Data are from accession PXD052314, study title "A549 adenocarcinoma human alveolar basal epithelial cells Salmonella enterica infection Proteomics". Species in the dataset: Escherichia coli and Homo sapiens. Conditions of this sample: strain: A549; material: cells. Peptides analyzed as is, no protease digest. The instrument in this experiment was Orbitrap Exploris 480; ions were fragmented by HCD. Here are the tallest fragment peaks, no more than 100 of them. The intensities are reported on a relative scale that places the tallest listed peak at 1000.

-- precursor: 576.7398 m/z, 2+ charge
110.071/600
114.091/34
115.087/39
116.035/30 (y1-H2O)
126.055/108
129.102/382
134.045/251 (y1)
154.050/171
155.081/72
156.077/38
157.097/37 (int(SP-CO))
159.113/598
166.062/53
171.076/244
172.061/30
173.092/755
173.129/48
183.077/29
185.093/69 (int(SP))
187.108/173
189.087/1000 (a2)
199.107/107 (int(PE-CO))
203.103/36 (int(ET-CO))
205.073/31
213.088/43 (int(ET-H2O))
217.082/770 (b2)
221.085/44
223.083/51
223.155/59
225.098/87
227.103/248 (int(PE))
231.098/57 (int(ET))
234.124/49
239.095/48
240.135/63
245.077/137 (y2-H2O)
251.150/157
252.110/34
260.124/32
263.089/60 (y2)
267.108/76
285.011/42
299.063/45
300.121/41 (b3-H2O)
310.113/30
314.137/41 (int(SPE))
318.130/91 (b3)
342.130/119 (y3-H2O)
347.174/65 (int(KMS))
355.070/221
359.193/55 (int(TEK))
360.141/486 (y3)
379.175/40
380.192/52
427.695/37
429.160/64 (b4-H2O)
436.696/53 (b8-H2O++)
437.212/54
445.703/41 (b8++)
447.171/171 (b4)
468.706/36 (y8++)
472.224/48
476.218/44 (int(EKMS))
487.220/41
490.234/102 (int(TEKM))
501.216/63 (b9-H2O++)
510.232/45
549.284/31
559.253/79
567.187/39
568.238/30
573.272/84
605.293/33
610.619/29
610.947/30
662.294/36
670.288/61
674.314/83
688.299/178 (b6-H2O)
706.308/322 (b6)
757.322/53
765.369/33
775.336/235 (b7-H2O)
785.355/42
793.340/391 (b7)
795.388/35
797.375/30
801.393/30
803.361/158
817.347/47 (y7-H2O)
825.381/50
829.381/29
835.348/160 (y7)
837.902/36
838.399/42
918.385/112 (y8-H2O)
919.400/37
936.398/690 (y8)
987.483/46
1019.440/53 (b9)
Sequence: SETEKMSPED
Estimated confidence: 99%
Could also be: none in contention
Modified residues: none | Formula: C45H73N11O22S | Calculated mass: 1151.4652 Da | Intensity explained: 52% | Bonds covered: 7 of 9 | Protein match: Ubiquitin carboxyl-terminal hydrolase isozyme L1 (UCHL1, P09936) | Location: 119-128 | Species: Homo sapiens